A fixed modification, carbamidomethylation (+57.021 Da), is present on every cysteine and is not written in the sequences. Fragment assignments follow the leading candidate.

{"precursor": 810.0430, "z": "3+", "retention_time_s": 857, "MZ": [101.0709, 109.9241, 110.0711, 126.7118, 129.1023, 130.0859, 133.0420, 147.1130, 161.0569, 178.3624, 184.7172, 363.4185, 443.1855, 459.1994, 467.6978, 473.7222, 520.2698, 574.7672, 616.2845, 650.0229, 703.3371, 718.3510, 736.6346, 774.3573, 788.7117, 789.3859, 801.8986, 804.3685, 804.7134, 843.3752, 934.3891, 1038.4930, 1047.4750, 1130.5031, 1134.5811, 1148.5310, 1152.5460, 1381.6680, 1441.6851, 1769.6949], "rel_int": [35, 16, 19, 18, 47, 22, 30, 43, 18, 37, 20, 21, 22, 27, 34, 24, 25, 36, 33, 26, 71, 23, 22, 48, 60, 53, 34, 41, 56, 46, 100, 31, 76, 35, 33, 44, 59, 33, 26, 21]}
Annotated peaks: 934.3891 [b8], 1047.4750 [b9], 788.7117 [precursor-64^3], 1152.5460 [y9], 774.3573 [b7], 129.1023 [y1-18], 1148.5310 [b10], 147.1130 [y1], 804.3685 [precursor-17^3], 574.7672 [b10^2], 1130.5031 [b10-18], 101.0709 [imm. Q], 467.6978 [b8^2], 616.2845 [b5], 1381.6680 [y11], 1038.4930 [y8], 133.0420 [a1], 130.0859 [y1-17]
Candidate sequences:
1) CLRGEGTCITQNSQQCM(ox)LKK [0.90]
Chemical formula: C95H166N32O34S4
Error: -2.3 ppm
Intensity explained: 55%
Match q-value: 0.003
From protein: Acrosomal protein SP-10 (ACRV1, P26436)
Residues: 202-221
Taxon: Homo sapiens
Order taken from the database: C1-E5, G6-T7, S13-K19

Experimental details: Organism(s): Homo sapiens. The study assesses protamine isoforms and post-translational modifications in human sperm to find how they differ in infertile men with reduced sperm motility or low sperm count. Sperm from fertile normozoospermic men, infertile asthenozoospermic men and infertile oligoasthenoteratozoospermic men were analysed by top-down and bottom-up LC-MS. These bottom-up runs digest gel-isolated protamine bands with trypsin, chymotrypsin or elastase. Experimental condition: material: sperm; extract: acid-extracted protamines, gel bands of protamine 1 and 2. The digest was prepared with trypsin. MS used: Orbitrap Fusion Lumos.